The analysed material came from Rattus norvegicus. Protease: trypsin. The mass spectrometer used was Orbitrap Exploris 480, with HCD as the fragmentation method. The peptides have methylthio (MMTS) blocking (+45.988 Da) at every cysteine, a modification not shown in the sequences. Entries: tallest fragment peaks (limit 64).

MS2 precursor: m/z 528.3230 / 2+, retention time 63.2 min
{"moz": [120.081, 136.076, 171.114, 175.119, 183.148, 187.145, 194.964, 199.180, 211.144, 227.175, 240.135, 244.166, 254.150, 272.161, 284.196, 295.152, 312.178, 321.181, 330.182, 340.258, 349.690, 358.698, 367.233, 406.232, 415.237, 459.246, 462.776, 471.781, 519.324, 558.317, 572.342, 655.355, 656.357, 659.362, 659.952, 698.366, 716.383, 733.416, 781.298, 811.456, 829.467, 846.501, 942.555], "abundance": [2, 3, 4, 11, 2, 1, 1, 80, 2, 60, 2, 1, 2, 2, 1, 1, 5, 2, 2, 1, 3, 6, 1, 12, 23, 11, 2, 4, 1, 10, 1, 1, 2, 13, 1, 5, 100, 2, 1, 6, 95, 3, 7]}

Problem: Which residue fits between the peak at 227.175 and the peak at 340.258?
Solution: Observed 113.083, residue mass 113.084, matched to leucine or isoleucine (L/I).

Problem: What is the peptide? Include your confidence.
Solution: LLIGTVFHR
Estimated confidence: 0.99
Other candidates: nothing close

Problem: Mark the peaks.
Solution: 716.38 y6, 829.47 y7, 199.18 a2, 227.18 b2, 415.24 y7++, 659.36 y5, 406.23 y7-H2O++, 459.25 y3, 175.12 y1, 558.32 y4, 942.56 y8, 358.70 y6++, 811.46 y7-H2O, 698.37 y6-H2O, 312.18 y2, 471.78 y8++, 171.11 IG internal, 349.69 y6-H2O++, 120.08 imm(F), 330.18 y5++, 462.78 y8-H2O++, 321.18 y5-H2O++, 254.15 IGT-H2O internal, 272.16 IGT internal, 284.20 LIG internal, 340.26 b3, 295.15 y2-NH3

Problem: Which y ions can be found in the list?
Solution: y1, y2, y3, y4, y5, y6, y7 and y8.

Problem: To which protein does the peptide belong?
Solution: Serum paraoxonase/arylesterase 1 (Pon1, P55159), residues 341 to 349.